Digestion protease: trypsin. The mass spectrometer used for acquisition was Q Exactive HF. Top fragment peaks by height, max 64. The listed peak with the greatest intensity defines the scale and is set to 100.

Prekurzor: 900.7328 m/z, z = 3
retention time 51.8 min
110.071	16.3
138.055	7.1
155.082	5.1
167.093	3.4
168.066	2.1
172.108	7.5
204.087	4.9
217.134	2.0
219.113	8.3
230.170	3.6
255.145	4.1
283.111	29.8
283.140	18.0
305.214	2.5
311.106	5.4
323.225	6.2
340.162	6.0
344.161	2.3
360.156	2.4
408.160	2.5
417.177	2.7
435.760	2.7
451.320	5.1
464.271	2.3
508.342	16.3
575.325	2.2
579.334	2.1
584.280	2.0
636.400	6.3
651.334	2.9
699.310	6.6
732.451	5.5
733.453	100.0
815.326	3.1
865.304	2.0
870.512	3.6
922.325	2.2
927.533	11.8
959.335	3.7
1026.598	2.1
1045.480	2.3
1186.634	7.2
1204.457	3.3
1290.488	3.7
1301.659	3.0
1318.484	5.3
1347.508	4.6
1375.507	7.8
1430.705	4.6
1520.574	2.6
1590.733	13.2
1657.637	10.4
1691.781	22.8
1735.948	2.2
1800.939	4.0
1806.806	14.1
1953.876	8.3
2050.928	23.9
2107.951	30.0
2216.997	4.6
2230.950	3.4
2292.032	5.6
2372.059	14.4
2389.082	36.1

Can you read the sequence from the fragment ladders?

The precursor sits at m/z 900.7328 with charge 3+, so the neutral mass is 2699.177 Da.

The y series is read from the C-terminus and starts from water plus a proton (19.018):
y1 451.320: +432.302 = K(+304.21)
y2 508.342: +57.022 = G
y3 636.400: +128.058 = Q
y4 733.453: +97.053 = P
y5 870.512: +137.059 = H
y6 927.533: +57.021 = G
y7 1026.598: +99.065 = V
y8 1186.634: +160.036 = C(+57.02)
y9 1301.659: +115.025 = D
y10 1430.705: +129.046 = E
y11 1590.733: +160.028 = C(+57.02)
y12 1691.781: +101.048 = T
y13 1806.806: +115.025 = D
y14 1953.876: +147.070 = F
y15 2050.928: +97.052 = P
y16 2107.951: +57.023 = G
Taking the last y ion from MH+ leaves 592.23 = a gap of unknown composition

b series | from N-terminus | start H+ (1.007):
b2 311.106: +310.099 = a gap, perhaps M(+15.99) + Y
b3 408.160: +97.054 = P

From b 408.160, y 2107.951 and the neutral mass: 185.08 = a gap, perhaps A + N, or G + Q

These singly charged ions give only part of the sequence: (310.099 Da)P(185.08 Da)GPFDTC[Carbamidomethyl]EDC[Carbamidomethyl]VGHPQGK[TMTpro].

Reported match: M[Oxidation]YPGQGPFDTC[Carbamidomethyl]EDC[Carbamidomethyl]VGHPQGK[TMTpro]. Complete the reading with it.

310.099 = M[Oxidation]Y (calculated 310.099)
185.08 = GQ (calculated 185.080)
The whole peptide comes to 2699.174 Da, against 2699.177 measured.

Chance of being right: 0.95
Fragment ions: 110.071 (H immonium), 155.082 (internal PG), 283.111 (a2), 283.140 (internal PGQ), 305.214 (cleaved tag), 311.106 (b2), 340.162 (internal PGQG), 344.161 (b3-CH4SO), 360.156 (internal PFD), 408.160 (b3), 417.177 (internal GPFD), 435.760 (y5²⁺), 451.320 (y1), 464.271 (y6²⁺), 508.342 (y2), 584.280 (internal PGQGPF), 636.400 (y3), 651.334 (y9²⁺), 733.453 (y4), 870.512 (y5), 927.533 (y6), 1026.598 (y7), 1045.480 (y16-H2O²⁺), 1186.634 (y8), 1301.659 (y9), 1430.705 (y10), 1590.733 (y11), 1691.781 (y12), 1806.806 (y13), 1953.876 (y14), 2050.928 (y15), 2107.951 (y16), 2372.059 (y19-H2O)